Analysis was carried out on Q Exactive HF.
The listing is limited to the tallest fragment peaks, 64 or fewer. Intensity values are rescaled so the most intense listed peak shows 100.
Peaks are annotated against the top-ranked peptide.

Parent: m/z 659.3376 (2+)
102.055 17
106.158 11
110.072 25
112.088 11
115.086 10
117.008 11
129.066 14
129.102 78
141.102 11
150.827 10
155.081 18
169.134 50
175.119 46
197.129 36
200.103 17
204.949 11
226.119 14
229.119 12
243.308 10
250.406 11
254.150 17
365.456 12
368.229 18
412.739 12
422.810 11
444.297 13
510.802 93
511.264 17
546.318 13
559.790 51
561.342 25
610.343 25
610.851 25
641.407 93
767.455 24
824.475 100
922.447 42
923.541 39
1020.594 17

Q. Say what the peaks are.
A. 175.119 is y1; 641.407 is y6; 922.447 is y9; 511.264 is y10^2; 559.790 is y11^2; 129.066 is b2; 200.103 is b3; 767.455 is y8-H3PO4; 824.475 is y9-H3PO4; 412.739 is y9-H3PO4^2; 923.541 is y10-H3PO4; 1020.594 is y11-H3PO4; 510.802 is y11-H3PO4^2; 546.318 is y12-H3PO4^2; 155.081 is int(PG); 169.134 is int(PV-CO); 197.129 is int(PV); 226.119 is int(GAP); 254.150 is int(PVG); 112.088 is immonium R-NH3

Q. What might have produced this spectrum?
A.
- AGAPVGGS(+79.97)PGLAKR (near certain, 99%)

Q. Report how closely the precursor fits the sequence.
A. The calculated m/z comes out at 659.3374, for an error of +0.3 ppm.

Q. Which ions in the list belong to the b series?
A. b2 and b3.